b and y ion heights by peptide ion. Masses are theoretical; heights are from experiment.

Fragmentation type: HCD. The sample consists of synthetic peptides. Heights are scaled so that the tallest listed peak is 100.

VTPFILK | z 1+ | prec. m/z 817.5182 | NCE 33
147.11 12% = y1, 201.12 4% = b2, 260.20 26% = y2, 298.18 3% = b3, 373.28 29% = y3, 445.24 23% = b4, 520.35 5% = y4, 617.40 100% = y5
671.41 4% = b6, 718.45 13% = y6

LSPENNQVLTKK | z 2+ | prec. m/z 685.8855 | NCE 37
147.11 34% = y1, 201.12 21% = b2, 275.21 35% = y2, 376.26 48% = y3, 472.78 8% = y8 2+, 489.34 42% = y4, 537.30 8% = y9 2+, 585.83 100% = y10 2+
588.41 25% = y5, 629.34 13% = y11 2+, 716.47 11% = y6, 783.36 1% = b7, 830.51 19% = y7, 882.43 1% = b8, 944.55 55% = y8, 1073.59 37% = y9
1170.65 27% = y10, 1257.68 3% = y11

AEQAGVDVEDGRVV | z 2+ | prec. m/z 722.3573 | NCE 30
201.09 31% = b2, 329.15 52% = b3, 400.18 22% = b4, 430.28 36% = y4, 457.20 12% = b5, 545.30 37% = y5, 556.27 7% = b6, 622.32 6% = y12 2+
674.35 36% = y6, 773.42 45% = y7, 888.44 100% = y8, 987.51 29% = y9, 1044.53 93% = y10, 1115.57 58% = y11, 1243.63 8% = y12